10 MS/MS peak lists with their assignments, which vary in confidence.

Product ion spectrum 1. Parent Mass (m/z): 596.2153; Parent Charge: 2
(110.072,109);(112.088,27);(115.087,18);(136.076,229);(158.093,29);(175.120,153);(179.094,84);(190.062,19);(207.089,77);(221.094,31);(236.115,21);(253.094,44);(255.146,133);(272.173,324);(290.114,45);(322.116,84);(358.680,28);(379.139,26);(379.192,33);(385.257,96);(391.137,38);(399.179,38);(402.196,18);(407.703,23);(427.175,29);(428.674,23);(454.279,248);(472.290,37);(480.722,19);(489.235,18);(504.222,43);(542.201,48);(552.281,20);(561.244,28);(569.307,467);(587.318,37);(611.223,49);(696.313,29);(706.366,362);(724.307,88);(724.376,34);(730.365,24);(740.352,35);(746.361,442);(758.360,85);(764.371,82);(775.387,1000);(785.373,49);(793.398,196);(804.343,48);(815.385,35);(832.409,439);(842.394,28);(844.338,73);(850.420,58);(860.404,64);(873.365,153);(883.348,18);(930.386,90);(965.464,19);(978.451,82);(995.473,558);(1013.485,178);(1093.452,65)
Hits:
  YGS(+79.97)HDS(+79.97)LPR (high)
Mass error: +0.1 ppm | Bond coverage: 5 of 8 | From protein: G-protein coupled receptors family 1 profile domain-containing protein (A0A913X7H3) | Order not fixed by the main ion series: Y1-G2, H4-S6
Interpreted peaks:
(110.072,109) imm. H;(112.088,27) imm. R-NH3;(115.087,18) ?;(136.076,229) imm. Y;(158.093,29) y1-NH3+;(175.120,153) y1+;(179.094,84) ?;(190.062,19) ?;(207.089,77) ?;(221.094,31) b2+;(236.115,21) ?;(253.094,44) ?;(255.146,133) y2-NH3+;(272.173,324) y2+;(290.114,45) b3-H3PO4+;(322.116,84) ?;(358.680,28) ?;(379.139,26) ?;(379.192,33) ?;(385.257,96) y3+;(391.137,38) ?;(399.179,38) ?;(402.196,18) ?;(407.703,23) ?;(427.175,29) b4-H3PO4+;(428.674,23) ?;(454.279,248) y4-H3PO4+;(472.290,37) ?;(480.722,19) ?;(489.235,18) ?;(504.222,43) ?;(542.201,48) b5-H3PO4+;(552.281,20) ?;(561.244,28) ?;(569.307,467) y5-H3PO4+;(587.318,37) ?;(611.223,49) ?;(696.313,29) ?;(706.366,362) y6-H3PO4+;(724.307,88) ?;(724.376,34) ?;(730.365,24) ?;(740.352,35) ?;(746.361,442) ?;(758.360,85) ?;(764.371,82) ?;(775.387,1000) ?;(785.373,49) ?;(793.398,196) ?;(804.343,48) y6+;(815.385,35) ?;(832.409,439) ?;(842.394,28) ?;(844.338,73) ?;(850.420,58) ?;(860.404,64) ?;(873.365,153) y7-H3PO4+;(883.348,18) ?;(930.386,90) y8-H3PO4+;(965.464,19) ?;(978.451,82) ?;(995.473,558) ?;(1013.485,178) ?;(1093.452,65) ?

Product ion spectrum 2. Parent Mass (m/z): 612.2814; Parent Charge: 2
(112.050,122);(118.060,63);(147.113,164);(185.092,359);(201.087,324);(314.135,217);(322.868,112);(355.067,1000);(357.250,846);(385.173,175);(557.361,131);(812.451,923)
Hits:
  (+42.01)-AAEAS(+79.97)DSLPLK (fairly high)
  (+42.01)-AAEASDS(+79.97)LPLK (very low)
The fragments leave the site open.
Mass error: -0.0 ppm | Bond coverage: 6 of 10 | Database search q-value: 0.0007 | From protein: Aminopeptidase (A0A913X853) | Order not fixed by the main ion series: A1-A2, S5-D6, S7-L8, P9-L10
Interpreted peaks for the leading candidate:
(112.050,122) ?;(118.060,63) ?;(147.113,164) y1+;(185.092,359) b2+;(201.087,324) internal AE;(314.135,217) b3+;(322.868,112) ?;(355.067,1000) ?;(357.250,846) y3+;(385.173,175) b4+;(557.361,131) y5+;(812.451,923) y8-H3PO4+

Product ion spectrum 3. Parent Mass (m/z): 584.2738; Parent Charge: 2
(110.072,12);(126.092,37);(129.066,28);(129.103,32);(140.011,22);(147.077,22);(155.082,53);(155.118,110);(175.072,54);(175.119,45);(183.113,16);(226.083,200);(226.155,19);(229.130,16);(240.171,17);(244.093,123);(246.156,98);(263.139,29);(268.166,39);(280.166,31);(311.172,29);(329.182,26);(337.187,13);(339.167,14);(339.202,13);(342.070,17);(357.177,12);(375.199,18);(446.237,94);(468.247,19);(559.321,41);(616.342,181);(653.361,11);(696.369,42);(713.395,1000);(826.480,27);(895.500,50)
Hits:
  SSS(+79.97)LPGIAEAR (fairly high)
Mass error: -0.2 ppm | Bond coverage: 9 of 10 | From protein: Ion transport domain-containing protein (A0A913XVP9) | Order not fixed by the main ion series: none
Interpreted peaks:
(110.072,12) ?;(126.092,37) ?;(129.066,28) ?;(129.103,32) ?;(140.011,22) ?;(147.077,22) a2+;(155.082,53) internal PG;(155.118,110) ?;(175.072,54) b2+;(175.119,45) y1+;(183.113,16) ?;(226.083,200) ?;(226.155,19) ?;(229.130,16) y2-NH3+;(240.171,17) ?;(244.093,123) b3-H3PO4+;(246.156,98) y2+;(263.139,29) ?;(268.166,39) internal LPG;(280.166,31) y5++;(311.172,29) ?;(329.182,26) ?;(337.187,13) ?;(339.167,14) ?;(339.202,13) internal PGIA;(342.070,17) b3+;(357.177,12) b4-H3PO4+;(375.199,18) y3+;(446.237,94) y4+;(468.247,19) internal PGIAE;(559.321,41) y5+;(616.342,181) y6+;(653.361,11) ?;(696.369,42) y7-NH3+;(713.395,1000) y7+;(826.480,27) y8+;(895.500,50) y9-H3PO4+

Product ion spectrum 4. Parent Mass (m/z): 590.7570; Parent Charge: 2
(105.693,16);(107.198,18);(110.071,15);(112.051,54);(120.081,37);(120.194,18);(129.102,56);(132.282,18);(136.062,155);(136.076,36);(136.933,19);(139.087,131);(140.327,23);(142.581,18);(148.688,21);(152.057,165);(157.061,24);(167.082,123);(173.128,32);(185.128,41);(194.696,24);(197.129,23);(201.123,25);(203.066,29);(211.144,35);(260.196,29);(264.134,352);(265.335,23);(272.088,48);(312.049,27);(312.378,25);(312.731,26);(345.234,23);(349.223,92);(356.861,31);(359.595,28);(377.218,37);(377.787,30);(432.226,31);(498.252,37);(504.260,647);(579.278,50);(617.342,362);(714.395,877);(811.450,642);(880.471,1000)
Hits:
  SDS(+79.97)PPIPTMR (high)
Mass error: -0.1 ppm | Bond coverage: 5 of 9 | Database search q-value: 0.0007 | From protein: Centrosome and spindle pole-associated protein 1 C-terminal domain-containing protein (A0A913XYY3) | Order not fixed by the main ion series: S1-D2, P7-R10
Interpreted peaks:
(105.693,16) ?;(107.198,18) ?;(110.071,15) ?;(112.051,54) ?;(120.081,37) ?;(120.194,18) ?;(129.102,56) ?;(132.282,18) ?;(136.062,155) ?;(136.076,36) ?;(136.933,19) ?;(139.087,131) ?;(140.327,23) ?;(142.581,18) ?;(148.688,21) ?;(152.057,165) ?;(157.061,24) ?;(167.082,123) ?;(173.128,32) ?;(185.128,41) ?;(194.696,24) ?;(197.129,23) ?;(201.123,25) ?;(203.066,29) b2+;(211.144,35) internal PI;(260.196,29) ?;(264.134,352) ?;(265.335,23) ?;(272.088,48) b3-H3PO4+;(312.049,27) ?;(312.378,25) ?;(312.731,26) ?;(345.234,23) ?;(349.223,92) ?;(356.861,31) ?;(359.595,28) ?;(377.218,37) ?;(377.787,30) ?;(432.226,31) ?;(498.252,37) y9-H3PO4++;(504.260,647) y4+;(579.278,50) b6-H3PO4+;(617.342,362) y5+;(714.395,877) y6+;(811.450,642) y7+;(880.471,1000) y8-H3PO4+

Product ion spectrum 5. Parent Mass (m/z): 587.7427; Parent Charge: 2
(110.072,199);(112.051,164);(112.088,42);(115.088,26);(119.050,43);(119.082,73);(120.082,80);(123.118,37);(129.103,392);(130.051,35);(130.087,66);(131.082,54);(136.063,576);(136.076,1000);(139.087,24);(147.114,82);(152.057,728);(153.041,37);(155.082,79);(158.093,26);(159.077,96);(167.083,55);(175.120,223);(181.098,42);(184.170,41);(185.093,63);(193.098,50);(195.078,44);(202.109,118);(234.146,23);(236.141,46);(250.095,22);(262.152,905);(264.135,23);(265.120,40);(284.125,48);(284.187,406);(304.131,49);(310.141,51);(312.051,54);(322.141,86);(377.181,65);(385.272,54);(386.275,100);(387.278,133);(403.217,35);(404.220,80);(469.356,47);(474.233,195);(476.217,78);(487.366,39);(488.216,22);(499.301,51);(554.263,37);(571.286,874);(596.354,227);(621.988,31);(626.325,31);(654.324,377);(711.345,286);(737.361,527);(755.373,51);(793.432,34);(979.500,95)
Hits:
  TGYTT(+79.97)PPDSR (fairly high)
  TGYT(+79.97)TPPDSR (very low)
The fragments leave the site open.
Mass error: +0.4 ppm | Bond coverage: 7 of 9 | From protein: Uncharacterized protein (A0A913XA20) | Order not fixed by the main ion series: T1-G2, T4-T5
Interpreted peaks for the leading candidate:
(110.072,199) ?;(112.051,164) ?;(112.088,42) imm. R-NH3;(115.088,26) ?;(119.050,43) ?;(119.082,73) ?;(120.082,80) ?;(123.118,37) ?;(129.103,392) ?;(130.051,35) ?;(130.087,66) ?;(131.082,54) a2+;(136.063,576) ?;(136.076,1000) imm. Y;(139.087,24) ?;(147.114,82) ?;(152.057,728) ?;(153.041,37) ?;(155.082,79) ?;(158.093,26) y1-NH3+;(159.077,96) b2+;(167.083,55) ?;(175.120,223) y1+;(181.098,42) ?;(184.170,41) ?;(185.093,63) ?;(193.098,50) ?;(195.078,44) ?;(202.109,118) ?;(234.146,23) ?;(236.141,46) ?;(250.095,22) ?;(262.152,905) y2+;(264.135,23) ?;(265.120,40) internal YT;(284.125,48) ?;(284.187,406) ?;(304.131,49) b3-H2O+;(310.141,51) internal PPD;(312.051,54) ?;(322.141,86) b3+;(377.181,65) y3+;(385.272,54) ?;(386.275,100) ?;(387.278,133) ?;(403.217,35) ?;(404.220,80) ?;(469.356,47) ?;(474.233,195) y4+;(476.217,78) ?;(487.366,39) ?;(488.216,22) ?;(499.301,51) ?;(554.263,37) y5-NH3+;(571.286,874) y5+;(596.354,227) ?;(621.988,31) ?;(626.325,31) ?;(654.324,377) y6-H3PO4+;(711.345,286) ?;(737.361,527) ?;(755.373,51) y7-H3PO4+;(793.432,34) ?;(979.500,95) ?

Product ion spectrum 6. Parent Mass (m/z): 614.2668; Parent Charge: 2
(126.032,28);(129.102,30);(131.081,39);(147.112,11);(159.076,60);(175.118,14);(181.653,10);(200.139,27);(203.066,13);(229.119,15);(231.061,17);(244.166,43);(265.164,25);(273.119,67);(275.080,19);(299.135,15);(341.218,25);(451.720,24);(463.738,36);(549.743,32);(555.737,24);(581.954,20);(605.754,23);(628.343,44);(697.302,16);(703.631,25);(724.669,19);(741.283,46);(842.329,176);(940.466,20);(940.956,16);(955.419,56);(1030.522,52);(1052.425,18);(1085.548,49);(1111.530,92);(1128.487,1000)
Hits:
  SANLTNESS(+79.97)PK (medium)
  SANLTNES(+79.97)SPK (very low)
The fragments leave the site open.
From protein: PDZ domain-containing protein (A0A913YCV7)
Interpreted peaks for the leading candidate:
(126.032,28) ?;(129.102,30) y1-H2O+;(131.081,39) a2+;(147.112,11) y1+;(159.076,60) b2+;(175.118,14) ?;(181.653,10) ?;(200.139,27) ?;(203.066,13) ?;(229.119,15) ?;(231.061,17) ?;(244.166,43) y2+;(265.164,25) ?;(273.119,67) b3+;(275.080,19) ?;(299.135,15) ?;(341.218,25) ?;(451.720,24) ?;(463.738,36) ?;(549.743,32) ?;(555.737,24) ?;(581.954,20) ?;(605.754,23) p-NH3++;(628.343,44) ?;(697.302,16) ?;(703.631,25) ?;(724.669,19) ?;(741.283,46) y6+;(842.329,176) y7+;(940.466,20) ?;(940.956,16) ?;(955.419,56) y8+;(1030.522,52) ?;(1052.425,18) y9-NH3+;(1085.548,49) ?;(1111.530,92) ?;(1128.487,1000) ?

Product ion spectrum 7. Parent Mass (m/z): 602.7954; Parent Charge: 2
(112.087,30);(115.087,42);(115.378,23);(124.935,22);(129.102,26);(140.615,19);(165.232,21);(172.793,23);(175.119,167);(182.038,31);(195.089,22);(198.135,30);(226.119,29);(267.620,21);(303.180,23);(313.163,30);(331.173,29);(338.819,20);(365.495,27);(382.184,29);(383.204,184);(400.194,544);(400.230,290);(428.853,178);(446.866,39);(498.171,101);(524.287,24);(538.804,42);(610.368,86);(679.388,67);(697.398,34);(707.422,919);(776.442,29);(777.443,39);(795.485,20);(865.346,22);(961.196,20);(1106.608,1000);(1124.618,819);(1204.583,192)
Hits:
  SSRS(+79.97)PPIPQR (high)
Mass error: +0.1 ppm | Bond coverage: 6 of 9 | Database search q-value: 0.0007 | From protein: SH2 domain-containing protein (A0A913XZP2) | Order not fixed by the main ion series: S1-R3, P6-I7
Interpreted peaks:
(112.087,30) imm. R-NH3;(115.087,42) ?;(115.378,23) ?;(124.935,22) ?;(129.102,26) ?;(140.615,19) ?;(165.232,21) ?;(172.793,23) ?;(175.119,167) y1+;(182.038,31) ?;(195.089,22) ?;(198.135,30) ?;(226.119,29) internal PQ;(267.620,21) ?;(303.180,23) y2+;(313.163,30) b3-H2O+;(331.173,29) b3+;(338.819,20) ?;(365.495,27) ?;(382.184,29) ?;(383.204,184) y3-NH3+;(400.194,544) b4-H3PO4+;(400.230,290) y3+;(428.853,178) ?;(446.866,39) ?;(498.171,101) b4+;(524.287,24) ?;(538.804,42) ?;(610.368,86) y5+;(679.388,67) ?;(697.398,34) ?;(707.422,919) y6+;(776.442,29) y7-H3PO4+;(777.443,39) ?;(795.485,20) ?;(865.346,22) ?;(961.196,20) ?;(1106.608,1000) ?;(1124.618,819) ?;(1204.583,192) p+

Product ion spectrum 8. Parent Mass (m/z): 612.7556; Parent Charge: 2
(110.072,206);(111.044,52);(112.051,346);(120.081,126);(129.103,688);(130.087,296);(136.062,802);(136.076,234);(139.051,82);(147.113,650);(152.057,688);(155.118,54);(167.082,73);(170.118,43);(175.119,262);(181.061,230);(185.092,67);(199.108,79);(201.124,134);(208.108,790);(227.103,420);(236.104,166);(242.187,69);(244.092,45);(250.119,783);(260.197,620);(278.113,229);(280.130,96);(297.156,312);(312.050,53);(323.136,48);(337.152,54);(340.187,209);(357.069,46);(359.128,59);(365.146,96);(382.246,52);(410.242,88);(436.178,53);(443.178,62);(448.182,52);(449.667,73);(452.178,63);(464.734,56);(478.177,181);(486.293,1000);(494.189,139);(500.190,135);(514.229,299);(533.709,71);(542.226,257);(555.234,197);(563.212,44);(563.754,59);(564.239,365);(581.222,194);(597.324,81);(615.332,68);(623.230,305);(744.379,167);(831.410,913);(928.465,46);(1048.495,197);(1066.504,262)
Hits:
  (+42.01)-SS(+79.97)PSEEPELK (medium)
  (+42.01)-S(+79.97)SPSEEPELK (very low)
The fragments leave the site open.
Interpreted peaks for the leading candidate:
(110.072,206) ?;(111.044,52) ?;(112.051,346) ?;(120.081,126) ?;(129.103,688) y1-H2O+;(130.087,296) y1-NH3+;(136.062,802) ?;(136.076,234) ?;(139.051,82) ?;(147.113,650) y1+;(152.057,688) ?;(155.118,54) ?;(167.082,73) ?;(170.118,43) ?;(175.119,262) ?;(181.061,230) ?;(185.092,67) ?;(199.108,79) ?;(201.124,134) ?;(208.108,790) ?;(227.103,420) ?;(236.104,166) ?;(242.187,69) y2-H2O+;(244.092,45) ?;(250.119,783) ?;(260.197,620) y2+;(278.113,229) ?;(280.130,96) ?;(297.156,312) ?;(312.050,53) ?;(323.136,48) ?;(337.152,54) ?;(340.187,209) internal PEL;(357.069,46) ?;(359.128,59) ?;(365.146,96) ?;(382.246,52) ?;(410.242,88) ?;(436.178,53) ?;(443.178,62) internal PSEE;(448.182,52) ?;(449.667,73) ?;(452.178,63) ?;(464.734,56) y8++;(478.177,181) ?;(486.293,1000) y4+;(494.189,139) ?;(500.190,135) ?;(514.229,299) ?;(533.709,71) ?;(542.226,257) ?;(555.234,197) ?;(563.212,44) ?;(563.754,59) ?;(564.239,365) ?;(581.222,194) ?;(597.324,81) y5-H2O+;(615.332,68) y5+;(623.230,305) ?;(744.379,167) y6+;(831.410,913) y7+;(928.465,46) y8+;(1048.495,197) ?;(1066.504,262) ?

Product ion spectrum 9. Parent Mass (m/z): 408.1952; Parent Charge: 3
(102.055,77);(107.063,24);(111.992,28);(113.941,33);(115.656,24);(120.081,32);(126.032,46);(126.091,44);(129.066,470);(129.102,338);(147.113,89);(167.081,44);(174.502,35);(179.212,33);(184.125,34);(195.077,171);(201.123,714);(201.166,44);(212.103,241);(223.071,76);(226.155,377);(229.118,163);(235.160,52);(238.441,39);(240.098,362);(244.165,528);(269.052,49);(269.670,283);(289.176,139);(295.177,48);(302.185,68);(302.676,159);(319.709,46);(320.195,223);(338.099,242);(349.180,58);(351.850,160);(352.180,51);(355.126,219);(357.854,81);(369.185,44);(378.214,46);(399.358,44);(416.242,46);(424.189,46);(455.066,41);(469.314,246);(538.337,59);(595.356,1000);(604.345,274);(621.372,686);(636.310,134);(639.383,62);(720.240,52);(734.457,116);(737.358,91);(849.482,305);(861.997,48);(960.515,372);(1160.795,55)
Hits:
  EQDLTS(+79.97)PKPK (high)
Mass error: -0.4 ppm | Bond coverage: 5 of 9 | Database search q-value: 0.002 | From protein: PUM-HD domain-containing protein (A0A913XSC9) | Order not fixed by the main ion series: E1-L4, P7-K8
Interpreted peaks:
(102.055,77) a1+;(107.063,24) ?;(111.992,28) ?;(113.941,33) ?;(115.656,24) ?;(120.081,32) ?;(126.032,46) ?;(126.091,44) ?;(129.066,470) ?;(129.102,338) y1-H2O+;(147.113,89) y1+;(167.081,44) ?;(174.502,35) ?;(179.212,33) ?;(184.125,34) ?;(195.077,171) ?;(201.123,714) ?;(201.166,44) ?;(212.103,241) ?;(223.071,76) ?;(226.155,377) y2-H2O+;(229.118,163) ?;(235.160,52) y4++;(238.441,39) ?;(240.098,362) b2-H2O+;(244.165,528) y2+;(269.052,49) ?;(269.670,283) y5-H3PO4++;(289.176,139) ?;(295.177,48) ?;(302.185,68) ?;(302.676,159) ?;(319.709,46) ?;(320.195,223) y6-H3PO4++;(338.099,242) ?;(349.180,58) ?;(351.850,160) ?;(352.180,51) ?;(355.126,219) b3-H2O+;(357.854,81) ?;(369.185,44) y6++;(378.214,46) ?;(399.358,44) ?;(416.242,46) ?;(424.189,46) ?;(455.066,41) ?;(469.314,246) y4+;(538.337,59) y5-H3PO4+;(595.356,1000) ?;(604.345,274) ?;(621.372,686) ?;(636.310,134) y5+;(639.383,62) y6-H3PO4+;(720.240,52) ?;(734.457,116) ?;(737.358,91) y6+;(849.482,305) ?;(861.997,48) ?;(960.515,372) ?;(1160.795,55) ?

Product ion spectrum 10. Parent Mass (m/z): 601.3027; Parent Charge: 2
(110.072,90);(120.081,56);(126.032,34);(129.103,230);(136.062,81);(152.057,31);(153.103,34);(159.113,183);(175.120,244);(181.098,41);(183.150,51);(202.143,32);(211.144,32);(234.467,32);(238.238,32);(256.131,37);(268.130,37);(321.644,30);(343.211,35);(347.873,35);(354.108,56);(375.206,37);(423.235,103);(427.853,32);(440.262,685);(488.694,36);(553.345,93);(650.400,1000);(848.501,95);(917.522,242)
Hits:
  SVS(+79.97)PTPLPPAR (fairly high)
Mass error: +0.4 ppm | Bond coverage: 6 of 10 | Order not fixed by the main ion series: S1-S3, P4-T5, P9-A10
Interpreted peaks:
(110.072,90) ?;(120.081,56) ?;(126.032,34) ?;(129.103,230) ?;(136.062,81) ?;(152.057,31) ?;(153.103,34) ?;(159.113,183) a2+;(175.120,244) y1+;(181.098,41) ?;(183.150,51) internal PL-CO;(202.143,32) ?;(211.144,32) internal PL;(234.467,32) ?;(238.238,32) ?;(256.131,37) b3-H3PO4+;(268.130,37) ?;(321.644,30) ?;(343.211,35) y3+;(347.873,35) ?;(354.108,56) b3+;(375.206,37) ?;(423.235,103) y4-NH3+;(427.853,32) ?;(440.262,685) y4+;(488.694,36) ?;(553.345,93) y5+;(650.400,1000) y6+;(848.501,95) y8+;(917.522,242) y9-H3PO4+

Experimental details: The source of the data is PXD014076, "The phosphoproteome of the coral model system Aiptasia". The sample was sourced from Exaiptasia diaphana. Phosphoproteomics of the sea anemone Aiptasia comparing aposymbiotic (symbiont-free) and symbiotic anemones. Recorded for this sample: material: whole anemones; extract: TiO2 phosphopeptide enrichment after high pH fractionation. The digestion used trypsin. Peaks come from MaxQuant's processed lists, in which most multiply charged fragments are given as 1+.